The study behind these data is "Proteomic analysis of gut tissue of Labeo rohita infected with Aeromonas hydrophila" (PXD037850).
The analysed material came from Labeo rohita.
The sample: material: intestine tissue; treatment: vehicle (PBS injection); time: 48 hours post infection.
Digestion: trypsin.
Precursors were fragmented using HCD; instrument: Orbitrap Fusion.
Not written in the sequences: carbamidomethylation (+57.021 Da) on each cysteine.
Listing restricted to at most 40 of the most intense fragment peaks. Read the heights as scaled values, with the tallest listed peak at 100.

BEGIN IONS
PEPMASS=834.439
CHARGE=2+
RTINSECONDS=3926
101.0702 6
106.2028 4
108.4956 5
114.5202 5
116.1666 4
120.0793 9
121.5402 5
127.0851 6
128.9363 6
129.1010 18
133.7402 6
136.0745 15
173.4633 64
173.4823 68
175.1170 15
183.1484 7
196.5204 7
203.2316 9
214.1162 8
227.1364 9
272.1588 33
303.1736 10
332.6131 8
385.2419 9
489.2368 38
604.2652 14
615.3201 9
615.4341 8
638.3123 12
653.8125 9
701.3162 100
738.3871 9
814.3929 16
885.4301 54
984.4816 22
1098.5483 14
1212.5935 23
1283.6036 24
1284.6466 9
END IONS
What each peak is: 101.0702 = immonium Q, 175.1170 = y1, 214.1162 = NV internal, 272.1588 = b3, 303.1736 = y2, 385.2419 = b4, 489.2368 = y4, 604.2652 = y5, 701.3162 = y6, 814.3929 = y7, 885.4301 = y8, 1098.5483 = y10, 1212.5935 = y11, 1283.6036 = y12
Assignment: SALLANNVALPN(deam)GEQR (99%)
PTMs: deamidation on N12
Chemical formula: C70H118N22O25
Calculated mass: 1666.8638 Da
Backbone bonds with an ion: 11 of 15
Organism: Labeo rohita
Measured neutral mass: 1666.863 Da
Residues the ladder does not order: S1-L3, N7-V8, G13-E14